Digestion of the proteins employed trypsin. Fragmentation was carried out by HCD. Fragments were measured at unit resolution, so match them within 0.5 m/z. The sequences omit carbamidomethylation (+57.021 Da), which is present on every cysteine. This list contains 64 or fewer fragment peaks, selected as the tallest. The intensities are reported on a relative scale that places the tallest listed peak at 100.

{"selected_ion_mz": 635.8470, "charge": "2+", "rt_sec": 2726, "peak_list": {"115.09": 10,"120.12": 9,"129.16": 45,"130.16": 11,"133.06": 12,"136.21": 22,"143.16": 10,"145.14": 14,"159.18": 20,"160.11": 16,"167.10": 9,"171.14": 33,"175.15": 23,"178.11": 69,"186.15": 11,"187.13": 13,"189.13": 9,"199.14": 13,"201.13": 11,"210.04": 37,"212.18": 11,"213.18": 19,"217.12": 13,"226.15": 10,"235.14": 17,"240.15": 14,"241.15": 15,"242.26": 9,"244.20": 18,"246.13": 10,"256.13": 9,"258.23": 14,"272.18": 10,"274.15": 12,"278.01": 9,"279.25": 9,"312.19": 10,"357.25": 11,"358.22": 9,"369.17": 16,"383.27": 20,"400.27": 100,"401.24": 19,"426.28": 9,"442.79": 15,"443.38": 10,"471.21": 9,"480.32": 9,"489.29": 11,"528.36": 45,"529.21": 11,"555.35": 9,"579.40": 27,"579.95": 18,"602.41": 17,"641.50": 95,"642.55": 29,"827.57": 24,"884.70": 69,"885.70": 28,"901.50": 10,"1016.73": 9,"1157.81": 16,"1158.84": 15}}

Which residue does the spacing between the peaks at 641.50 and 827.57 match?
It works out to 186.07, which fits tryptophan (W) (residue mass 186.08).

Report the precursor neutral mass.
Computed: 1269.679 Da. Method: (m/z − 1.00728) × 2.

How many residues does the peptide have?
It has 12 residues.

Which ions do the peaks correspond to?
175.15 (y1), 246.13 (y2), 400.27 (y4), 528.36 (y5), 641.50 (y6), 827.57 (y7), 884.70 (y8), 442.79 (y8^2), 1157.81 (y11), 579.40 (y11^2), 171.14 (b2), 258.23 (b3), 383.27 (y4-17), 240.15 (b3-18), 369.17 (b4-18), 426.28 (b5-18), 143.16 (a2), 159.18 (imm(W)), 401.24 (y4 M+1), 529.21 (y5 M+1), 642.55 (y6 M+1), 885.70 (y8 M+1), 1158.84 (y11 M+1)

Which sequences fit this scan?
LGSEGWLKPGAR
P(correct): 0.99